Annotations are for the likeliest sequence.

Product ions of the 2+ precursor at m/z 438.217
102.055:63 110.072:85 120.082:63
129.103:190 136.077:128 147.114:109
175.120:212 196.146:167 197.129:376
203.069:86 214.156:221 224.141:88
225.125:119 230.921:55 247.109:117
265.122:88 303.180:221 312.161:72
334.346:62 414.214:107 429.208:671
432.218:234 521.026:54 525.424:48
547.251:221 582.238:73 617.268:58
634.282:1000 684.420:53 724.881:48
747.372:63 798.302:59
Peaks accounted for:
634.282 y5
429.208 precursor-H2O²⁺
432.218 y3
303.180 y2
547.251 y4
214.156 a2
175.120 y1
225.125 b2-NH3
414.214 y3-H2O
265.122 y4-H2O²⁺
224.141 b2-H2O
203.069 internal-SD
312.161 b3-NH3
102.055 immonium E
747.372 y6
Best hit: QLSDEQR - firm
Monoisotopic mass: 874.4145 Da
Matched intensity: 67%
Source protein: Signal peptide peptidase SppA (sppA, A0A4P6HI07)
Location: 186-192
Order taken from the database: none

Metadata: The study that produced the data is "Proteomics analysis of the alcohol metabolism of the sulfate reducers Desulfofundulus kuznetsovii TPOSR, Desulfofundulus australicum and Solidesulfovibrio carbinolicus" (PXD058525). Digestion protease: trypsin. Measured on Orbitrap Exploris 480 (HCD).